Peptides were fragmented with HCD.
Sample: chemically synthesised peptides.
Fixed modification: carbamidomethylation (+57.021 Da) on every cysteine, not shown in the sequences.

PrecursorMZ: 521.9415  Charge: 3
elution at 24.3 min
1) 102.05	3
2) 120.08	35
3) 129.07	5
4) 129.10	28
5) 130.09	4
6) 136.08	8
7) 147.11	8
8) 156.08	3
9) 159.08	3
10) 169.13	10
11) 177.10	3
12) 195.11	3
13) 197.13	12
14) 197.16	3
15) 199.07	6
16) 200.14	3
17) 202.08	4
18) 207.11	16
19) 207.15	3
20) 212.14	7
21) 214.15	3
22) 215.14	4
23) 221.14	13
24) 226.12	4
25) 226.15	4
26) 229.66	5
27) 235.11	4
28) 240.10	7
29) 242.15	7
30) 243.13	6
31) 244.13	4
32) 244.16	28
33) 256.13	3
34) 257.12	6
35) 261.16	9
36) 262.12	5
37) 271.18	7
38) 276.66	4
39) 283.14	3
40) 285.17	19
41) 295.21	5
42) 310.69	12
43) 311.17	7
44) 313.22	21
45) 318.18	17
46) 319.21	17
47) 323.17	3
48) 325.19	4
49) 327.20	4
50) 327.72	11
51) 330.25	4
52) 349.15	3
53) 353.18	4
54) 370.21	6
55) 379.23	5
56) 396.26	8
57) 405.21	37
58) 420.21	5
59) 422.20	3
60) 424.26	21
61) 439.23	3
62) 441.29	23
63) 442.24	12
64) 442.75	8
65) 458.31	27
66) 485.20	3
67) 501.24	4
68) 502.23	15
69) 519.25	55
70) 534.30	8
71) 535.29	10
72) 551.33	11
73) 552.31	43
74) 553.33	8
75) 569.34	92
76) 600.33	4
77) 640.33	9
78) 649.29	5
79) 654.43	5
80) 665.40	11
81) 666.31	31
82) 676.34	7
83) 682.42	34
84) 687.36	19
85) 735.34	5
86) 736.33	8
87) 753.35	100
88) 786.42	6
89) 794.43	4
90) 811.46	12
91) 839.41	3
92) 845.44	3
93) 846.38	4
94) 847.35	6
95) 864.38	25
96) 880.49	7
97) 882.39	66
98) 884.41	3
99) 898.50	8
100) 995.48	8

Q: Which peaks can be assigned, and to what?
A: 147.11 y1, 261.16 y2, 318.18 y3, 405.21 y4, 519.25 y5, 666.31 y6, 753.35 y7, 882.39 y8, 995.48 y9, 200.14 b2, 313.22 b3, 441.29 b4, 221.14 b4^2, 569.34 b5, 285.17 b5^2, 682.42 b6, 811.46 b7, 898.50 b8, 129.10 y1-18, 130.09 y1-17, 244.13 y2-17, 501.24 y5-18, 502.23 y5-17, 649.29 y6-17, 735.34 y7-18, 736.33 y7-17, 864.38 y8-18, 295.21 b3-18, 424.26 b4-17, 212.14 b4-18^2, 551.33 b5-18, 552.31 b5-17, 276.66 b5-17^2, 665.40 b6-17, 794.43 b7-17, 880.49 b8-18, 202.08 NS internal, 207.11 SF-28 internal, 214.15 IQ-28 internal, 215.14 IE-28 internal, 235.11 SF internal, 242.15 IQ internal, 243.13 IE internal, 257.12 QQ internal, 262.12 FN internal, 349.15 SFN internal, 102.05 E immonium, 120.08 F immonium

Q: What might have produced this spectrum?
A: KAIQQIESFNSGNK
How sure: 99%

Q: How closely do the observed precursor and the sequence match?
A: The calculated value is m/z 521.9424, and the resulting error is -1.7 ppm.

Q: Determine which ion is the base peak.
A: The peak at m/z 753.35 is the ion y7, which here means the last 7 residues (SFNSGNK), charge 1+.

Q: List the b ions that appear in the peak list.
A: b2, b3, b4, b5, b6, b7 and b8.

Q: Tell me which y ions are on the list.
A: y1, y2, y3, y4, y5, y6, y7, y8 and y9.